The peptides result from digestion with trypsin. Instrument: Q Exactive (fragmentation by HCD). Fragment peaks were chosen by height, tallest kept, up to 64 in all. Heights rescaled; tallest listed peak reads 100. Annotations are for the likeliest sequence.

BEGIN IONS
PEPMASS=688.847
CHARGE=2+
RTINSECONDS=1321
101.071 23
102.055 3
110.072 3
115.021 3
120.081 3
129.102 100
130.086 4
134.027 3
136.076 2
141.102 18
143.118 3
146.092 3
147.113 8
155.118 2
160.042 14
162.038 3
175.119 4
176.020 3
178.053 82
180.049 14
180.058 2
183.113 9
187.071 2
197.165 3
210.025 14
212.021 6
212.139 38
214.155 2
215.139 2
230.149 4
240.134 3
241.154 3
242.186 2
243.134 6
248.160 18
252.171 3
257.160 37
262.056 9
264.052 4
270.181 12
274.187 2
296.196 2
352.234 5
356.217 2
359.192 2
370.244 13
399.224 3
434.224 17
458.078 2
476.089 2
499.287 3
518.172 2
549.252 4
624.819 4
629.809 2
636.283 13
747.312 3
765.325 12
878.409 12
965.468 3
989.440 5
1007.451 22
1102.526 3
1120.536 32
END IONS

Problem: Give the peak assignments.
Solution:
147.113 → y1 +K
248.160 → y2 +T
434.224 → y4 +GE
549.252 → y5 +D
636.283 → y6 +S
765.325 → y7 +E
878.409 → y8 +I
1007.451 → y9 +E
1120.536 → y10 +I
624.819 → y11^2 +K
257.160 → b2 +[+57.0215]-AK
370.244 → b3 +I
499.287 → b4 +E
129.102 → y1-H2O
130.086 → y1-NH3
230.149 → y2-H2O
359.192 → y3-H2O
747.312 → y7-H2O
989.440 → y9-H2O
1102.526 → y10-H2O
240.134 → b2-NH3
352.234 → b3-H2O
101.071 → a1
356.217 → internal IEI
102.055 → immonium E

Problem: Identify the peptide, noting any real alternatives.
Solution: [+57.0215]-AKIEIESDGETK
Assignment confidence: 0.85
Runners-up: none in contention